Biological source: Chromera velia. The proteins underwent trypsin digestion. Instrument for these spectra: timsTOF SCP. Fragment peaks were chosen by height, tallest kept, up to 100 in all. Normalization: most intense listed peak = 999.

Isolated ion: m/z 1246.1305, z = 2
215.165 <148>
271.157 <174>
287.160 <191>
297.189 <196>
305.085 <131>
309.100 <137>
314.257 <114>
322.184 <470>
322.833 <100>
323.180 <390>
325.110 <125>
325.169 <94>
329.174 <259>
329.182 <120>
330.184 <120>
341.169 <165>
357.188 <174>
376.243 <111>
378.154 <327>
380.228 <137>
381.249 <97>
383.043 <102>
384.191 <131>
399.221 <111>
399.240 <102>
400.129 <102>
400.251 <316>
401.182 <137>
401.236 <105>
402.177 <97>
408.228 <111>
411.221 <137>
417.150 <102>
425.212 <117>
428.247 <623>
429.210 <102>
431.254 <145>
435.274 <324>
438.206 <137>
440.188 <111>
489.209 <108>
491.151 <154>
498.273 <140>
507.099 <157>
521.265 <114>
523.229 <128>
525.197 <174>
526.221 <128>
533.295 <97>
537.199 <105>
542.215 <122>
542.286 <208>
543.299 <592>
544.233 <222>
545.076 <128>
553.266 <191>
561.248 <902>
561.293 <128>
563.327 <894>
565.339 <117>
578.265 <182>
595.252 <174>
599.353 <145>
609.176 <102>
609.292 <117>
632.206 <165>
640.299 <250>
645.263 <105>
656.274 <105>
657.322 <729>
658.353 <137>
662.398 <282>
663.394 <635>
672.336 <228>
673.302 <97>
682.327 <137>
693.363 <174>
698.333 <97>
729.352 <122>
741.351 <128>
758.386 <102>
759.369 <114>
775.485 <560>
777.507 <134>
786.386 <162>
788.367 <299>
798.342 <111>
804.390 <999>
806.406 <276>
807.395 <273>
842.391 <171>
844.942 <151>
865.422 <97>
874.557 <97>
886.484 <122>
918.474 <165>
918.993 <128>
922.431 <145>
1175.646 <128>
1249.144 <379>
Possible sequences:
1. LSQVNDFPSTMPEGNVIVQIFR: 0.99
Error: -4.5 ppm
Share of listed intensity explained: 30%
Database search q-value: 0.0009
Protein: photosystem I (psaB, D9IXI4)
Residues: 339-360
Measured neutral mass: 2490.246 Da
Residues the ladder does not order: L1-Q3, P8-N15, F21-R22
Peaks accounted for: {"y2": 322.184, "y3": 435.274, "y4": 563.327, "y5": 662.398, "y6": 775.485, "y7": 874.557, "b3": 329.182, "b4": 428.247, "b5": 542.286, "b6": 657.322, "b7": 804.390, "y12-17^2+": 693.363, "b4-17": 411.221, "b6-17": 640.299, "b7-18": 786.386, "SQVN internal": 429.210}